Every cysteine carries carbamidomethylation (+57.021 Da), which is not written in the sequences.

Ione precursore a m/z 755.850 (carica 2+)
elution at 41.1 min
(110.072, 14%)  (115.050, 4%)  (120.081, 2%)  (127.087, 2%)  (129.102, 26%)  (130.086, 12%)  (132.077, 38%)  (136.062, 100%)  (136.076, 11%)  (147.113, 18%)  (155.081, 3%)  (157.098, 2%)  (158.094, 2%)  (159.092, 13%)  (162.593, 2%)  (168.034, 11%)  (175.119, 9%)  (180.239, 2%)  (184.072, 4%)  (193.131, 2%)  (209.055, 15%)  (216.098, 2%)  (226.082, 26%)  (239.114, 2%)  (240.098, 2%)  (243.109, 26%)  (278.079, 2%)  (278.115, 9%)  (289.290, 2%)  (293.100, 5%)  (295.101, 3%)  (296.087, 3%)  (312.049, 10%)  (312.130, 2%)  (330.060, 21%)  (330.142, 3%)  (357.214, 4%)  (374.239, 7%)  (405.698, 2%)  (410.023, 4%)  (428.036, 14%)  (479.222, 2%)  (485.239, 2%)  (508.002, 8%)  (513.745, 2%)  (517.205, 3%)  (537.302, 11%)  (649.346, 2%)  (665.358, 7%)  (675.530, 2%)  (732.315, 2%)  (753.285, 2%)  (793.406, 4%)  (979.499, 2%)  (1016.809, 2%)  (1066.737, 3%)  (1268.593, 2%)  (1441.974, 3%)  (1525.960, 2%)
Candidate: NQSSDWQQYNIK
Confidence: secure
Lower-ranked matches: -
Modifications: none
Calculated mass: 1509.6848 Da
Explained intensity: 35%
Bonds covered: 7 of 11
Order taken from the database: N1-Q2, S4-D5, W6-Q7, N10-I11
Peak assignments: 129.102 (y1-H2O), 130.086 (y1-NH3), 136.076 (imm. Y), 147.113 (y1), 159.092 (imm. W), 226.082 (b2-NH3), 243.109 (b2), 312.130 (b3-H2O), 330.142 (b3), 357.214 (y3-NH3), 374.239 (y3), 517.205 (internal SDWQ), 537.302 (y4), 665.358 (y5), 979.499 (y7), 1268.593 (y10)

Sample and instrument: The protease used was trypsin.